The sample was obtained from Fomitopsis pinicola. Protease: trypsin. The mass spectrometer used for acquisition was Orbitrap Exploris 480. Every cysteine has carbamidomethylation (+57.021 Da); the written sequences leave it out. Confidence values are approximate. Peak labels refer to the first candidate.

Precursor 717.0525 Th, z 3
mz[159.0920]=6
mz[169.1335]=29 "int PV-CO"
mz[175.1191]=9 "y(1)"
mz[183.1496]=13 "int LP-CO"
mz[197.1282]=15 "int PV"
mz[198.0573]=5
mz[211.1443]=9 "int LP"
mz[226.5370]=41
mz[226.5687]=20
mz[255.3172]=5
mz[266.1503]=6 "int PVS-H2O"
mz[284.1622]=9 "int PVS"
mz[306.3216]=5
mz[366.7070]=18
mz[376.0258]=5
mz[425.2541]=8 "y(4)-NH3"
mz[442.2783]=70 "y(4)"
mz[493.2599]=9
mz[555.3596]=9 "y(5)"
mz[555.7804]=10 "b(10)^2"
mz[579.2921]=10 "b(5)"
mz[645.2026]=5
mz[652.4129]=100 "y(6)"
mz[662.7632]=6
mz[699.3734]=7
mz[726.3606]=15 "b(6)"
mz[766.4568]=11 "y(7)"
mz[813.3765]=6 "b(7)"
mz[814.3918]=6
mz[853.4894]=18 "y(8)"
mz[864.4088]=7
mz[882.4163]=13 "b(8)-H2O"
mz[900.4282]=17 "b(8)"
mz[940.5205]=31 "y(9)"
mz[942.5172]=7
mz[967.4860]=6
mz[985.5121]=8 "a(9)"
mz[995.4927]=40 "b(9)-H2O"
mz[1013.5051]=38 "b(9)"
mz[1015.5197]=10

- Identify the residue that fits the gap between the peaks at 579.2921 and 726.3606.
  With a residue mass of 147.0684, phenylalanine (F) matches the gap of 147.0685.

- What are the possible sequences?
  #1 LAEQHFSSLPVSSNPIPLGR 99%